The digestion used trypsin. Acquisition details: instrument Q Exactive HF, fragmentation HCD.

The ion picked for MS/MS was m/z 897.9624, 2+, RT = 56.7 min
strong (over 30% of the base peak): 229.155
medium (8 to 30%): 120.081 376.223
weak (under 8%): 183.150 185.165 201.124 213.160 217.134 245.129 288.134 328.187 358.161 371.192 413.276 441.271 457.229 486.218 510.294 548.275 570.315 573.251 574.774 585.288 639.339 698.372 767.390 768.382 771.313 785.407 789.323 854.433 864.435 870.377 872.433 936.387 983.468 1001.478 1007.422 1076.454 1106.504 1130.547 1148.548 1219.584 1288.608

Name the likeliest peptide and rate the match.
#1 IVDLEQSSEFASLFPL (0.99)

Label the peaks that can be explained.
y2: 229.16
imm(F): 120.08
y3: 376.22
b9: 1001.48
b9-H2O: 983.47
b12-H2O: 1288.61
b3: 328.19
b10: 1148.55
b6: 698.37
FP internal: 245.13
b5: 570.32
a2: 185.17
b2: 213.16
b7: 785.41
FP-CO internal: 217.13
DLE internal: 358.16
SL internal: 201.12
DLEQ internal: 486.22
b4: 441.27
b11: 1219.58
b8-H2O: 854.43
b7-H2O: 767.39
VDLE internal: 457.23
a4: 413.28
b8: 872.43
b10-H2O: 1130.55
LEQ internal: 371.19
b7-NH3: 768.38

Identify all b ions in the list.
b2, b3, b4, b5, b6, b7, b8, b9, b10 and b11.